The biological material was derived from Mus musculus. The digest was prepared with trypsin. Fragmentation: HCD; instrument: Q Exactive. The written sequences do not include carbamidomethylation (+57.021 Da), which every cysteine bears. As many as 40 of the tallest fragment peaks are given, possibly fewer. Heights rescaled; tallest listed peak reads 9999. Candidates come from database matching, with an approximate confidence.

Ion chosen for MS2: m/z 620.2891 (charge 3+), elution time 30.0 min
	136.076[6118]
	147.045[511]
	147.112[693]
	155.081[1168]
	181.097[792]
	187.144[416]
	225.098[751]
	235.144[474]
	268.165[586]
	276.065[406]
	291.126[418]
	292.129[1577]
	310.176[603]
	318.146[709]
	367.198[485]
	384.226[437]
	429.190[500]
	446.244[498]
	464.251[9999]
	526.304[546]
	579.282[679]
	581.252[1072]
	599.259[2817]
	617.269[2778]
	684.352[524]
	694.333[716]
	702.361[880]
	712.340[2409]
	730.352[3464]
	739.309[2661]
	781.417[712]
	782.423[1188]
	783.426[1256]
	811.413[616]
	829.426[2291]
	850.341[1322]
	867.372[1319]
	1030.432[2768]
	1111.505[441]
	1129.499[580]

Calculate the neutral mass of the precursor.
1857.845 Da = 3 × (m/z − 1.00728).

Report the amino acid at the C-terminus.
Residue: lysine (K).

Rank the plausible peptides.
HSFGSTIVYQCDPGYK (confidence 0.99)

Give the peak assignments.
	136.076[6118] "imm. Y"
	147.045[511] "?"
	147.112[693] "y1"
	155.081[1168] "internal PG"
	181.097[792] "?"
	187.144[416] "?"
	225.098[751] "b2"
	235.144[474] "?"
	268.165[586] "?"
	276.065[406] "internal CD"
	291.126[418] "?"
	292.129[1577] "internal YQ"
	310.176[603] "y2"
	318.146[709] "internal PGY"
	367.198[485] "y3"
	384.226[437] "?"
	429.190[500] "b4"
	446.244[498] "y4-H2O"
	464.251[9999] "y4"
	526.304[546] "?"
	579.282[679] "y5"
	581.252[1072] "?"
	599.259[2817] "b6-H2O"
	617.269[2778] "b6"
	684.352[524] "?"
	694.333[716] "?"
	702.361[880] "a7"
	712.340[2409] "b7-H2O"
	730.352[3464] "b7"
	739.309[2661] "y6"
	781.417[712] "?"
	782.423[1188] "?"
	783.426[1256] "?"
	811.413[616] "b8-H2O"
	829.426[2291] "b8"
	850.341[1322] "y7-NH3"
	867.372[1319] "y7"
	1030.432[2768] "y8"
	1111.505[441] "?"
	1129.499[580] "y9"

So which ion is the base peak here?
m/z 464.251 is assigned as y4, that is, the last 4 residues (PGYK), charge 1+.